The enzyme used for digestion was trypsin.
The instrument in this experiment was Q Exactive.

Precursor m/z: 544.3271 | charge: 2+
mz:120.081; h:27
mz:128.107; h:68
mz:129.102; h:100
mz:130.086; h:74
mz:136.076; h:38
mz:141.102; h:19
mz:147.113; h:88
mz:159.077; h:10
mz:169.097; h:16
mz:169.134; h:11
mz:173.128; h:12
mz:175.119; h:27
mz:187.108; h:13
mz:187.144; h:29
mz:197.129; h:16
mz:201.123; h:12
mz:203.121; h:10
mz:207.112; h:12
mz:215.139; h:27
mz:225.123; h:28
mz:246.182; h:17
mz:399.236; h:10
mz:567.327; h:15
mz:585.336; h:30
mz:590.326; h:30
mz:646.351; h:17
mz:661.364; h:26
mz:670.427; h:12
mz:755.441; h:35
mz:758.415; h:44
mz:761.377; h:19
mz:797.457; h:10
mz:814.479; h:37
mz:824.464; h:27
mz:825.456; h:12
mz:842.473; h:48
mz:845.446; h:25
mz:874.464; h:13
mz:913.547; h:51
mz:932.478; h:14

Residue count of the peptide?
The peptide has 10 residues.

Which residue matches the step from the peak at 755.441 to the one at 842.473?
The distance between the peaks is 87.032, which fits the residue mass of serine (S), 87.032.

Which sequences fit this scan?
* RIEVSLGSVK, firm, 99%

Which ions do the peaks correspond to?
[(147.113, "y1"), (246.182, "y2"), (399.236, "b3"), (585.336, "b5"), (755.441, "b7"), (842.473, "b8"), (129.102, "y1-18"), (130.086, "y1-17"), (567.327, "b5-18"), (824.464, "b8-18"), (814.479, "a8")]